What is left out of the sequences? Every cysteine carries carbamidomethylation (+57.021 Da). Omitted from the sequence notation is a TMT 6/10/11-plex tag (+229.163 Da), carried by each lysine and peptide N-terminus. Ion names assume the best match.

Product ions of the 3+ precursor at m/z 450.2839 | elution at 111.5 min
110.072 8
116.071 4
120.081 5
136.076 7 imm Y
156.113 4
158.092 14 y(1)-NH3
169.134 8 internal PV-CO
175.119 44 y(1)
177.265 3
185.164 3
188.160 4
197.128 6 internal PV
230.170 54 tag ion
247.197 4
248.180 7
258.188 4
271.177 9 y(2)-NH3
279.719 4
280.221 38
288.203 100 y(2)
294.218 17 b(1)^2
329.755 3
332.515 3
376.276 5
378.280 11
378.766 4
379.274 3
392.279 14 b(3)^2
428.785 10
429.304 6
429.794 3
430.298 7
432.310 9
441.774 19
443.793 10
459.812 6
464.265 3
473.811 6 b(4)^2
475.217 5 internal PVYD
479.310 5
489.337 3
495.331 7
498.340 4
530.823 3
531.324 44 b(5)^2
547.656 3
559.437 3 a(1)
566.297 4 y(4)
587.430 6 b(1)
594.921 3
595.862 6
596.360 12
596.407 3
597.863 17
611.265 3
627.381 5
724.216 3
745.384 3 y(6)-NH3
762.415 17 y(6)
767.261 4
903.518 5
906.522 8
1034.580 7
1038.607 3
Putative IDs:
1) KPVYDLR (near certain, 99%)
Calculated mass: 1347.8280 Da
Precursor mass error: +1.4 ppm
Cleavages seen: 5 of 6
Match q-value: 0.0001
Protein match: Titin (Ttn, A2ASS6)
Position in protein: 27824-27830

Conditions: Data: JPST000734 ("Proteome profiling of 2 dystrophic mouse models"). The biological material was derived from Mus musculus. Digestion enzyme: trypsin. Tandem mass spectra were obtained on Q Exactive by means of HCD fragmentation.